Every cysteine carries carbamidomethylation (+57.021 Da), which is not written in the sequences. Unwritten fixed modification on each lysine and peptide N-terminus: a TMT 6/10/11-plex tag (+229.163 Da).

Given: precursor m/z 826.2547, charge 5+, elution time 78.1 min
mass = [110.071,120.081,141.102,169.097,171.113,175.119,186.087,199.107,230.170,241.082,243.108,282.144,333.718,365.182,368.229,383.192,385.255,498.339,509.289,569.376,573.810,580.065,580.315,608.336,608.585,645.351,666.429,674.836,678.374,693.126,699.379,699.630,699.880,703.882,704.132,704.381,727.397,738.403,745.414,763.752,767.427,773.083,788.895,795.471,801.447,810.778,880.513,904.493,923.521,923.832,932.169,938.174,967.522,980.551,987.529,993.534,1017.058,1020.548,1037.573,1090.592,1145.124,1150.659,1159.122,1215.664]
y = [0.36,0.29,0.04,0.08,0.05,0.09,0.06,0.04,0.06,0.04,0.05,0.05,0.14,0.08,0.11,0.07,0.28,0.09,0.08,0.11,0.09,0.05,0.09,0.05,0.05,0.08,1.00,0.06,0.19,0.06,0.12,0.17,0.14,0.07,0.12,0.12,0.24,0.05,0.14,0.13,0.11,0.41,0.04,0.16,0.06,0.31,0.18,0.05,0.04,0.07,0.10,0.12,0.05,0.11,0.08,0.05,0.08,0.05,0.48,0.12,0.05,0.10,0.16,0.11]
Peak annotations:
y1 +R 175.12
y3 +PL 385.26
y4 +L 498.34
y5 +A 569.38
y6 +P 666.43
y6 2+ 333.72
y7 +E 795.47
y8 +Q 923.52
y9 +G 980.55
y10 +G 1037.57
y11 +I 1150.66
b5 767.43
b6 +L 880.51
b7 2+ +H 509.29
b8 2+ +E 573.81
b10 2+ +SD 674.84
b12 2+ +LD 788.90
b13 2+ +K 967.52
b13 3+ 645.35
b14 2+ +V 1017.06
b14 3+ 678.37
b15 2+ +F 1090.59
b15 3+ 727.40
b16 2+ +H 1159.12
b16 3+ 773.08
b17 2+ +L 1215.66
b17 3+ 810.78
y3-NH3 368.23
y10-NH3 1020.55
int. PA-CO 141.10
int. PA 169.10
int. GL 171.11
int. GQ 186.09
int. PT 199.11
int. GGQ 243.11
imm H 110.07
imm F 120.08
intact tag 230.17
Rank 1: LGFYGLHESDLDKVFHLPTTTFIGGQEPALPLR [0.99]
Elemental formula: C187[13C]8H298N44[15N]2O52
Calculated monoisotopic mass: 4126.2297 Da
Intensity explained: 74%
Backbone bonds with an ion: 21 of 32
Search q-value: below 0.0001
Protein match: 2-oxoglutarate dehydrogenase complex component E1 (Ogdh, Q60597)
Residues: 172-204
Organism: Mus musculus
Precursor neutral mass: 4126.237 Da
Order not shown by the fragments: L1-G5, S9-D10, L11-D12, P18-F22, P31-L32

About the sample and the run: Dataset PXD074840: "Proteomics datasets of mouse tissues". Source species: Mus musculus. Proteins were digested with trypsin. Setup: Orbitrap Exploris 240, HCD.